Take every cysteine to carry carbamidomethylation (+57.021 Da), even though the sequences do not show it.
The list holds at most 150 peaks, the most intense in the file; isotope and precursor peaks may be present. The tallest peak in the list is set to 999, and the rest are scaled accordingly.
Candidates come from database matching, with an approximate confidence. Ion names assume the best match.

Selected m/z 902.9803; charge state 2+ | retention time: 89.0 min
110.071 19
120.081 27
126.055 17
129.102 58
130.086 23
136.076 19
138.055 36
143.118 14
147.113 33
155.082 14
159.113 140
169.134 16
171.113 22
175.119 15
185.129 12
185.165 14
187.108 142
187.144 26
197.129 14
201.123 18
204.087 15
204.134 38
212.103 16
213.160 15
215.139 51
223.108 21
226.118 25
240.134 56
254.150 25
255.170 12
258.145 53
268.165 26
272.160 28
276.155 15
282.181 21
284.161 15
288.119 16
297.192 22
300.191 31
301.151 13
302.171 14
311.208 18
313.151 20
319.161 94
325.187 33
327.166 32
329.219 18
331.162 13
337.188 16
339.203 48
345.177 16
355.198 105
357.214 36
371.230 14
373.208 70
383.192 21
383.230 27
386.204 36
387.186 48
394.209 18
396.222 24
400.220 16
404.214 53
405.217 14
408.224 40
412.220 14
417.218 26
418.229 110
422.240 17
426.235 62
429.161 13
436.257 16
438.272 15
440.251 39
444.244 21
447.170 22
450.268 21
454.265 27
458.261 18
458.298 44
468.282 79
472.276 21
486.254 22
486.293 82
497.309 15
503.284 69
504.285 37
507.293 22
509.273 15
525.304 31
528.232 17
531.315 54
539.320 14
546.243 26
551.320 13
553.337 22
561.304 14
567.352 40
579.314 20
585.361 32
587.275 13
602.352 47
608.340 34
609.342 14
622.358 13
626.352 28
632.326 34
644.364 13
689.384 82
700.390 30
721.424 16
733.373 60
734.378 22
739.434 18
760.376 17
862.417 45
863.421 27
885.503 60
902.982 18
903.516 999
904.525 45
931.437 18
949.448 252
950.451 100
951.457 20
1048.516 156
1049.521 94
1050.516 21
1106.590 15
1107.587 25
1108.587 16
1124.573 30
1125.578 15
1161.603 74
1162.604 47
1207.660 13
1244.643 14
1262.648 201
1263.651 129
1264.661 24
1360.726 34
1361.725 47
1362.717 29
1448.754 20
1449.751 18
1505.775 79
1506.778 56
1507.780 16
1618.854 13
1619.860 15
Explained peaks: 147.113 = y1 +K, 276.155 = y2 +E, 404.214 = y3 +Q, 503.284 = y4 +V, 632.326 = y5 +E, 733.373 = y6 +T, 862.417 = y7 +E, 949.448 = y8 +S, 1048.516 = y9 +V, 1161.603 = y10 +L, 1262.648 = y11 +T, 1361.725 = y12 +V, 1448.754 = y13 +S, 1505.775 = y14 +G, 1618.854 = y15 +I, 187.108 = b2 +SV, 300.191 = b3 +I, 357.214 = b4 +G, 444.244 = b5 +S, 644.364 = b7 +VT, 129.102 = y1-H2O, 130.086 = y1-NH3, 258.145 = y2-H2O, 386.204 = y3-H2O, 387.186 = y3-NH3, 486.254 = y4-NH3, 931.437 = y8-H2O, 1244.643 = y11-H2O, 282.181 = b3-H2O, 339.203 = b4-H2O, 426.235 = b5-H2O, 525.304 = b6-H2O, 626.352 = b7-H2O, 739.434 = b8-H2O, 159.113 = a2, 329.219 = a4, 902.982 = p 2+, 143.118 = int(IG-CO), 171.113 = int(IG), 185.165 = int(VI-CO), 187.144 = int(TL-CO), 197.129 = int(TL-H2O), 201.123 = int(VT), 213.160 = int(VI), 215.139 = int(TL), 345.177 = int(GSVT), 447.170 = int(SETE), 405.217 = y3 isotope, 504.285 = y4 isotope, 734.378 = y6 isotope, 863.421 = y7 isotope, 950.451 = y8 isotope, 951.457 = y8 2nd isotope, 1049.521 = y9 isotope, 1050.516 = y9 2nd isotope, 1162.604 = y10 isotope, 1263.651 = y11 isotope, 1264.661 = y11 2nd isotope, 1362.717 = y12 isotope, 1449.751 = y13 isotope, 1506.778 = y14 isotope, 1507.780 = y14 2nd isotope, 1619.860 = y15 isotope
Likeliest peptide: SVIGSVTLVSETEVQEK - 0.99
Modifications: none | Theoretical neutral mass: 1803.9466 Da | Mass error: -0.3 ppm | Cleavages seen: 15 of 16 | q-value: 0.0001 | From protein: Oxygen-regulated protein 1 (RP1, Q8MJ05) | Species: Bos taurus | Measured neutral mass: 1803.946 Da

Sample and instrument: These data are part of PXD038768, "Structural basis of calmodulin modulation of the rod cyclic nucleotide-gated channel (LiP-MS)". The sample was prepared from Bos taurus. Limited proteolysis coupled to mass spectrometry (LiP-MS) was used to map structural changes in the rod cyclic nucleotide-gated channel when it binds calmodulin, directly in native bovine rod outer segment membranes. Membrane suspensions were incubated with increasing amounts of calmodulin (0-3 ug) and briefly digested with proteinase K (LiP), or mock-treated with water as trypsin-only controls, in quadruplicates. Rod outer segments in LiP buffer, calmodulin titration, 5 min proteinase K or water, boiled, deoxycholate, TCEP/iodoacetamide, trypsin/Lys-C, C18 cleanup; Easy-nLC 1200 C18 120 min gradient, Orbitrap Exploris 480, 41-window DIA; pooled DDA for library. Conditions of this sample: material: rod outer segment membranes. Enzymatic digestion was performed using trypsin. The measurements used Orbitrap Exploris 480 as the mass spectrometer and HCD for fragmentation.